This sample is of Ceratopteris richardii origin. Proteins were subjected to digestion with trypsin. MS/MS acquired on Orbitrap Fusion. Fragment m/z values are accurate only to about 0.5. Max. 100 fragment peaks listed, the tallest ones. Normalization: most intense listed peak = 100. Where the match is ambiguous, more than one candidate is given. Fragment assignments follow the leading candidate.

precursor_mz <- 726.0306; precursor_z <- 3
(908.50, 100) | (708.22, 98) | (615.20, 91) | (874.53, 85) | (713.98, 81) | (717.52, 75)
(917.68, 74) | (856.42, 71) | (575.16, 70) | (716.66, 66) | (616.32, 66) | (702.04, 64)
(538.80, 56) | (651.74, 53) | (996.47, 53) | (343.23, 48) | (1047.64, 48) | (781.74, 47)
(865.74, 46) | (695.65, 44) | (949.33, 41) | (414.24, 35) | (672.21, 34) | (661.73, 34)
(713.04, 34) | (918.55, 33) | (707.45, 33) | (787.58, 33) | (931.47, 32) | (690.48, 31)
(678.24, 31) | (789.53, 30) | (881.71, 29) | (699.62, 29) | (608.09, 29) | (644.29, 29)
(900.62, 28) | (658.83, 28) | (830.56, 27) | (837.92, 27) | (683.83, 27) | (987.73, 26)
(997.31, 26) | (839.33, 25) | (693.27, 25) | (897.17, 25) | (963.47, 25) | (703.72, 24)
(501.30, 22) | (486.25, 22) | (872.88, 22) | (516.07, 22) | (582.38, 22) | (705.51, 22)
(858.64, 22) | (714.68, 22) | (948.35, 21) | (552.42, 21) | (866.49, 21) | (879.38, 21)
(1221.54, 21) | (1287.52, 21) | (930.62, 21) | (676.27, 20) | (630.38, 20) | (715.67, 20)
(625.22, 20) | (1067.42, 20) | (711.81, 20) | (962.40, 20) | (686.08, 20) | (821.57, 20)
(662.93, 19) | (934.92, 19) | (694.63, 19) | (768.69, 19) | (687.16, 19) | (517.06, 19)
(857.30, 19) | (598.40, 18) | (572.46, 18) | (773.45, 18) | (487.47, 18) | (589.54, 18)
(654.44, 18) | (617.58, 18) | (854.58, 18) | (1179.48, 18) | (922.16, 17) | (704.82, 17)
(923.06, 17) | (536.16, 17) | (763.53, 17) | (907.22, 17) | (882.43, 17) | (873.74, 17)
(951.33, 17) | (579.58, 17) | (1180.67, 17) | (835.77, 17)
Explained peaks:
343.23: y3
414.24: y4
501.30: y5
615.20: y6
856.42: y8
608.09: y12^2
672.21: y13^2
773.45: y15^2
874.53: y17^2
996.47: y19^2
962.40: b9
1221.54: b12
781.74: b15^2
917.68: b18^2
908.50: b18-H2O^2
857.30: y8 M+1
Likeliest peptide: AIMISDAMETGTVQINSAPAR (99%)
Calculated monoisotopic mass: 2175.0664 Da
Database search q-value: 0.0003
Protein: NADP-dependent glyceraldehyde-3-phosphate dehydrogenase (KP509_07G028200, A0A8T2UGD2)
Taxon: Ceratopteris richardii
Neutral mass: 2175.070 Da
Order not shown by the fragments: A1-I2, M3-I4, S5-D6, A7-M8, T10-T12, Q14-I15, P19-R21